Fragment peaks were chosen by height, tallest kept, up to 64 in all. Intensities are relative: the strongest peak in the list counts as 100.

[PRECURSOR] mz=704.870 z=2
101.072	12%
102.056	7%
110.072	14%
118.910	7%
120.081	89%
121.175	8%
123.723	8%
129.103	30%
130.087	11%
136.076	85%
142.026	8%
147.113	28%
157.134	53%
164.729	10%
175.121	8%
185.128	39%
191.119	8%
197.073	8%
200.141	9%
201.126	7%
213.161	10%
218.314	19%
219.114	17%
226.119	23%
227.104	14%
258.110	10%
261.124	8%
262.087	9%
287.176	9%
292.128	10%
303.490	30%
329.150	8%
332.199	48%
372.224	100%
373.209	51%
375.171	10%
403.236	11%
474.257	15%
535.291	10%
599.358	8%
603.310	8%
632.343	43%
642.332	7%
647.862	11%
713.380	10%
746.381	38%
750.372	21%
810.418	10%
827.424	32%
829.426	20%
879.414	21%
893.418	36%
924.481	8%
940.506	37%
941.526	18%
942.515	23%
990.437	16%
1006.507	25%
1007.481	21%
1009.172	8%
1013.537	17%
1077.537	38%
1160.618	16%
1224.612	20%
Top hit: ALFALM[Oxidation]NPYPQK
Confidence: confident, 99%
Chemical formula: C66H101N15O17S
Calculated mass: 1407.7221 Da
Explained intensity: 61%
Backbone bonds with an ion: 9 of 11
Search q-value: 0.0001
Source protein: Hypoxia up-regulated protein 1 (Grp170, O46067)
Protein positions: 450-461
Taxon: Drosophila melanogaster
Observed mass: 1407.725 Da
Peak labels: 101.072 [imm. Q], 120.081 [imm. F], 129.103 [y1-18], 130.087 [y1-17], 136.076 [imm. Y], 147.113 [y1], 157.134 [a2], 185.128 [b2], 191.119 [int. FA-28], 219.114 [int. FA], 226.119 [int. PQ], 261.124 [int. PY], 262.087 [int. M[Oxidation]N], 332.199 [b3], 372.224 [y3], 375.171 [int. LM[Oxidation]N], 403.236 [b4], 535.291 [y4], 599.358 [b6-64], 632.343 [y5], 746.381 [y6], 829.426 [y7-64], 893.418 [y7], 1006.507 [y8], 1077.537 [y9], 1160.618 [y10-64], 1224.612 [y10]

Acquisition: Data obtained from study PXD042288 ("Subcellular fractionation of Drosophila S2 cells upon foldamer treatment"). The analysed material came from Drosophila melanogaster. Sample details: material: cultured cells; medium: Schneider's Drosophila medium; time: 48 h. Enzyme used for proteolysis: trypsin. Instrument and fragmentation method: Q Exactive HF, HCD.